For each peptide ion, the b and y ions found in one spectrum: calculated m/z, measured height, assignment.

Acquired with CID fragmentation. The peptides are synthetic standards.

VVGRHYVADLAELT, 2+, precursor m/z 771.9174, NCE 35
mass=499.264;height=6 [b9^2]
mass=546.313;height=2 [y5]
mass=549.326;height=1 [b5]
mass=555.806;height=10 [b10^2]
mass=591.325;height=18 [b11^2]
mass=655.846;height=100 [b12^2]
mass=672.849;height=1 [y12^2]
mass=712.389;height=86 [b6]
mass=732.377;height=2 [y7]
mass=811.457;height=7 [b7]
mass=882.494;height=5 [b8]
mass=997.521;height=10 [b9]
mass=1110.605;height=5 [b10]
mass=1181.643;height=5 [b11]
mass=1310.685;height=3 [b12]

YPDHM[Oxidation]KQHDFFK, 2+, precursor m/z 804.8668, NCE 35
mass=261.123;height=1 [b2]
mass=294.181;height=5 [y2]
mass=376.150;height=8 [b3]
mass=394.673;height=2 [b6^2]
mass=411.201;height=2 [y6^2]
mass=441.250;height=34 [y3]
mass=458.703;height=2 [b7^2]
mass=475.248;height=12 [y7^2]
mass=513.209;height=6 [b4]
mass=527.232;height=2 [b8^2]
mass=548.766;height=5 [y8^2]
mass=556.277;height=14 [y4]
mass=584.746;height=5 [b9^2]
mass=617.295;height=100 [y9^2]
mass=658.280;height=11 [b10^2]
mass=660.245;height=7 [b5]
mass=674.809;height=61 [y10^2]
mass=693.336;height=15 [y5]
mass=723.335;height=35 [y11^2]
mass=731.814;height=59 [b11^2]
mass=788.340;height=19 [b6]
mass=821.394;height=8 [y6]
mass=916.398;height=2 [b7]
mass=949.489;height=13 [y7]
mass=1053.457;height=6 [b8]
mass=1096.524;height=8 [y8]
mass=1168.484;height=25 [b9]
mass=1233.583;height=11 [y9]
mass=1315.552;height=5 [b10]
mass=1348.610;height=3 [y10]

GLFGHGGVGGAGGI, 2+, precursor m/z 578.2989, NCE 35
mass=171.113;height=1 [b2]
mass=189.123;height=6 [y2]
mass=246.145;height=11 [y3]
mass=317.182;height=7 [y4]
mass=318.181;height=3 [b3]
mass=374.203;height=9 [y5]
mass=375.203;height=3 [b4]
mass=420.212;height=2 [b10^2]
mass=431.225;height=27 [y6]
mass=455.730;height=11 [b11^2]
mass=484.241;height=27 [b12^2]
mass=493.246;height=51 [y12^2]
mass=512.262;height=100 [b5]
mass=530.293;height=11 [y7]
mass=549.788;height=12 [y13^2]
mass=569.283;height=62 [b6]
mass=587.315;height=2 [y8]
mass=626.305;height=7 [b7]
mass=644.336;height=7 [y9]
mass=725.373;height=44 [b8]
mass=781.395;height=4 [y10]
mass=782.394;height=16 [b9]
mass=838.417;height=18 [y11]
mass=839.416;height=21 [b10]
mass=910.453;height=52 [b11]
mass=967.474;height=22 [b12]
mass=985.485;height=9 [y12]
mass=1024.496;height=18 [b13]

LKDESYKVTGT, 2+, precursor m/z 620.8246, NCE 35
mass=242.186;height=26 [b2]
mass=278.135;height=5 [y3]
mass=357.213;height=13 [b3]
mass=377.203;height=2 [y4]
mass=482.261;height=7 [b8^2]
mass=486.256;height=13 [b4]
mass=505.298;height=18 [y5]
mass=532.785;height=46 [b9^2]
mass=561.295;height=69 [b10^2]
mass=564.283;height=23 [y10^2]
mass=573.288;height=8 [b5]
mass=668.361;height=16 [y6]
mass=736.351;height=18 [b6]
mass=755.393;height=30 [y7]
mass=864.446;height=16 [b7]
mass=884.436;height=23 [y8]
mass=963.515;height=34 [b8]
mass=999.463;height=100 [y9]
mass=1064.562;height=8 [b9]
mass=1121.584;height=3 [b10]
mass=1127.558;height=2 [y10]

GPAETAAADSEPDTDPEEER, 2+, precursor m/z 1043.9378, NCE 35
mass=355.161;height=1 [b4]
mass=433.204;height=2 [y3]
mass=456.209;height=1 [b5]
mass=527.246;height=2 [b6]
mass=562.247;height=2 [y4]
mass=598.283;height=3 [b7]
mass=659.299;height=51 [y5]
mass=669.320;height=6 [b8]
mass=774.326;height=9 [y6]
mass=784.347;height=11 [b9]
mass=871.379;height=4 [b10]
mass=875.374;height=14 [y7]
mass=931.382;height=2 [y17^2]
mass=990.401;height=2 [y8]
mass=1000.422;height=38 [b11]
mass=1087.454;height=100 [y9]
mass=1212.501;height=6 [b13]
mass=1216.496;height=13 [y10]
mass=1303.528;height=29 [y11]
mass=1313.549;height=5 [b14]
mass=1418.555;height=28 [y12]
mass=1428.576;height=37 [b15]
mass=1489.593;height=25 [y13]
mass=1560.630;height=16 [y14]
mass=1631.667;height=9 [y15]
mass=1654.672;height=1 [b17]
mass=1732.714;height=5 [y16]
mass=1783.714;height=3 [b18]
mass=1912.757;height=4 [b19]

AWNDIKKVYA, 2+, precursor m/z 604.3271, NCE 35
mass=253.118;height=13 [y2]
mass=258.124;height=16 [b2]
mass=304.692;height=1 [y5^2]
mass=352.187;height=2 [y3]
mass=372.167;height=6 [b3]
mass=418.747;height=4 [y7^2]
mass=428.737;height=1 [b7^2]
mass=475.769;height=25 [y8^2]
mass=478.272;height=9 [b8^2]
mass=480.282;height=12 [y4]
mass=487.194;height=16 [b4]
mass=559.803;height=100 [b9^2]
mass=568.809;height=49 [y9^2]
mass=721.461;height=12 [y6]
mass=728.373;height=4 [b6]
mass=836.488;height=8 [y7]
mass=856.468;height=10 [b7]
mass=950.531;height=22 [y8]
mass=955.536;height=31 [b8]

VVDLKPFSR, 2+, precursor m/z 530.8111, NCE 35
mass=175.119;height=8 [y1]
mass=199.144;height=9 [b2]
mass=262.151;height=2 [y2]
mass=314.171;height=41 [b3]
mass=317.687;height=5 [y5^2]
mass=374.229;height=17 [y6^2]
mass=400.239;height=3 [b7^2]
mass=409.219;height=2 [y3]
mass=427.255;height=10 [b4]
mass=431.743;height=58 [y7^2]
mass=481.277;height=27 [y8^2]
mass=506.272;height=100 [y4]
mass=555.350;height=2 [b5]
mass=634.367;height=33 [y5]
mass=747.451;height=20 [y6]
mass=862.478;height=34 [y7]
mass=886.503;height=1 [b8]

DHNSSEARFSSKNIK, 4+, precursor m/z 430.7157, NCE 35
mass=130.602;height=2 [y2^2]
mass=147.113;height=3 [y1]
mass=227.588;height=1 [b4^2]
mass=253.093;height=21 [b2]
mass=260.197;height=1 [y2]
mass=295.187;height=2 [y5^2]
mass=327.194;height=1 [y8^3]
mass=338.703;height=3 [y6^2]
mass=348.821;height=4 [b9^3]
mass=350.873;height=100 [y9^3]
mass=367.136;height=4 [b3]
mass=374.240;height=8 [y3]
mass=393.888;height=1 [y10^3]
mass=412.237;height=5 [y7^2]
mass=449.194;height=2 [b8^2]
mass=451.909;height=8 [y12^3]
mass=454.168;height=5 [b4]
mass=487.555;height=2 [b13^3]
mass=490.288;height=22 [y8^2]
mass=502.335;height=4 [y4]
mass=522.728;height=3 [b9^2]
mass=525.806;height=29 [y9^2]
mass=535.609;height=2 [y14^3]
mass=541.200;height=2 [b5]
mass=566.244;height=3 [b10^2]
mass=589.367;height=2 [y5]
mass=590.328;height=25 [y10^2]
mass=609.760;height=3 [b11^2]
mass=633.844;height=15 [y11^2]
mass=670.243;height=11 [b6]
mass=673.808;height=6 [b12^2]
mass=677.360;height=6 [y12^2]
mass=730.829;height=2 [b13^2]

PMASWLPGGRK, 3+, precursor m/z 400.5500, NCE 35
mass=229.101;height=4 [b2]
mass=257.658;height=100 [y5^2]
mass=300.138;height=4 [b3]
mass=314.200;height=3 [y6^2]
mass=360.235;height=2 [y3]
mass=387.170;height=3 [b4]
mass=417.257;height=15 [y4]
mass=450.756;height=3 [y8^2]
mass=486.275;height=45 [y9^2]
mass=514.310;height=88 [y5]
mass=527.269;height=2 [b10^2]
mass=551.795;height=19 [y10^2]
mass=573.249;height=27 [b5]
mass=686.333;height=15 [b6]